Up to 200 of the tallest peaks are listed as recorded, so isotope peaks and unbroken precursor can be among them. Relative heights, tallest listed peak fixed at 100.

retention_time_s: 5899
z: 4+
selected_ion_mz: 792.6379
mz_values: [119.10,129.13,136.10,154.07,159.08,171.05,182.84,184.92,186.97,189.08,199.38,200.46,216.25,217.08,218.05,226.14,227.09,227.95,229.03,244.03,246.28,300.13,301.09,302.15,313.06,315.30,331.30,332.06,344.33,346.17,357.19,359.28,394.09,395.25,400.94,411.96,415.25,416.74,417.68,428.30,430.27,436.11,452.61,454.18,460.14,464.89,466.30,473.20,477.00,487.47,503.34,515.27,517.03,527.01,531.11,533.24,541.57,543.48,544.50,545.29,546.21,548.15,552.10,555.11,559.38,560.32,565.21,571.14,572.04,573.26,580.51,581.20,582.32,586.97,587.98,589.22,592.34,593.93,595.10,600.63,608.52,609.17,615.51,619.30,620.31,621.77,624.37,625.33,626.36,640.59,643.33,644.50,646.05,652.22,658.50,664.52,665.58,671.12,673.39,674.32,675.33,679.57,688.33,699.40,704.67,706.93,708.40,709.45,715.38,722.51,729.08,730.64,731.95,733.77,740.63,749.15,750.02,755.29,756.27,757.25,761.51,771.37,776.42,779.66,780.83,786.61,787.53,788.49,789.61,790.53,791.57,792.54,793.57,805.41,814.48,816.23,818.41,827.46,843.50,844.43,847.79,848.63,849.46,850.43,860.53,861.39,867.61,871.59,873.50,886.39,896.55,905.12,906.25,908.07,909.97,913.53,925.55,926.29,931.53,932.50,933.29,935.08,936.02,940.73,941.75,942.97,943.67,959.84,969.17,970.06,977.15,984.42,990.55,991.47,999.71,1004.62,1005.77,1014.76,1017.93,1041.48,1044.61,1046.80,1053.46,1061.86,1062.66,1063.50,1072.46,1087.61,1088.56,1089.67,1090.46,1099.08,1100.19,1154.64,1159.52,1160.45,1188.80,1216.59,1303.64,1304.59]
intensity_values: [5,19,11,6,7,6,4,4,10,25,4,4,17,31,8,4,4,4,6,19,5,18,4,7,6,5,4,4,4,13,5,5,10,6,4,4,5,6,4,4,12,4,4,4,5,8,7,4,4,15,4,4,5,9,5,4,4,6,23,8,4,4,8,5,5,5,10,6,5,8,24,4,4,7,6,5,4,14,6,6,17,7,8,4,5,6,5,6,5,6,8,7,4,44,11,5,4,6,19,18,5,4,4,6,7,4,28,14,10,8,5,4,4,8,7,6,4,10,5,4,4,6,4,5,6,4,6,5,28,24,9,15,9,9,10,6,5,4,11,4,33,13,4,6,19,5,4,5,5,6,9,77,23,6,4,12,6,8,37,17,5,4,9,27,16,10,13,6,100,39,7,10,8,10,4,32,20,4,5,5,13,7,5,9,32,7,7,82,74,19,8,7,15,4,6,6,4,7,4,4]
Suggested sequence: SEESDKIAALDAGADDYLSKPFGIGELQAR selected as M+1, about even, 40%
Neutral mass: 3166.522 Da (M+1 peak)
What each peak is: 246.28 [y2], 487.47 [y4], 673.39 [y6], 843.50 [y8], 990.55 [y9], 1087.61 [y10], 544.50 [y10++], 608.52 [y11++], 652.22 [y12++], 847.79 [y15++], 905.12 [y16++], 940.73 [y17++], 969.17 [y18++], 1004.62 [y19++], 984.42 [y28+++], 217.08 [b2], 346.17 [b3], 548.15 [b5], 860.53 [b8], 931.53 [b9], 1044.61 [b10], 1159.52 [b11], 580.51 [b11++], 913.53 [b9-H2O], 189.08 [a2], 708.40 [y13++ or y20+++], 136.10 [imm(Y)], 844.43 [y8 isotope], 861.39 [b8 isotope], 932.50 [b9 isotope]

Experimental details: The digest was prepared with trypsin. Mass spectrometer: Orbitrap Fusion. Fragmentation method: HCD. Expect fragment mass errors of up to 0.5 m/z.